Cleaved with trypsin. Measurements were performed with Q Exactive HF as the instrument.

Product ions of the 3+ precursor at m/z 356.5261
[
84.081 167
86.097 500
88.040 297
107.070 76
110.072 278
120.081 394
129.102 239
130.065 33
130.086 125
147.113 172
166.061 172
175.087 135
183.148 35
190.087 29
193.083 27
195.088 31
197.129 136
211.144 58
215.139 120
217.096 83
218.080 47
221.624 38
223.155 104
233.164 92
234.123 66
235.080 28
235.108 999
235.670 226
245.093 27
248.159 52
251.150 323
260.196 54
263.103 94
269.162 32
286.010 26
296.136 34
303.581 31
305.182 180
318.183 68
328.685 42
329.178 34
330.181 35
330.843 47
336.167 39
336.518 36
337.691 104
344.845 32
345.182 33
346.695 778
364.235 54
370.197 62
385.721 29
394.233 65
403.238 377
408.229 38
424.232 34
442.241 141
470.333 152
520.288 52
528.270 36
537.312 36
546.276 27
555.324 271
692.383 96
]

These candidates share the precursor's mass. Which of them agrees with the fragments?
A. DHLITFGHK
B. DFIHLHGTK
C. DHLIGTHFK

Option B. b and y ions matched in the spectrum: 1 for A, 10 for B and 1 for C.

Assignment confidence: high, 99%
Fragment ions: 84.081: imm K-NH3 | 86.097: imm L/I | 88.040: a1 | 110.072: imm H | 120.081: imm F | 129.102: y1-H2O | 130.086: y1-NH3 | 147.113: y1 | 195.088: int HG | 221.624: y4 2+ | 223.155: int IH-CO | 235.108: a2 | 245.093: b2-H2O | 248.159: y2 | 251.150: int IH | 263.103: b2 | 269.162: y5-H2O 2+ | 296.136: int HGT | 305.182: y3 | 318.183: y8 3+ | 337.691: y6-H2O 2+ | 346.695: y6 2+ | 364.235: int IHL | 394.233: y7-H2O 2+ | 403.238: y7 2+ | 424.232: y4-H2O | 442.241: y4 | 537.312: y5-H2O | 555.324: y5 | 692.383: y6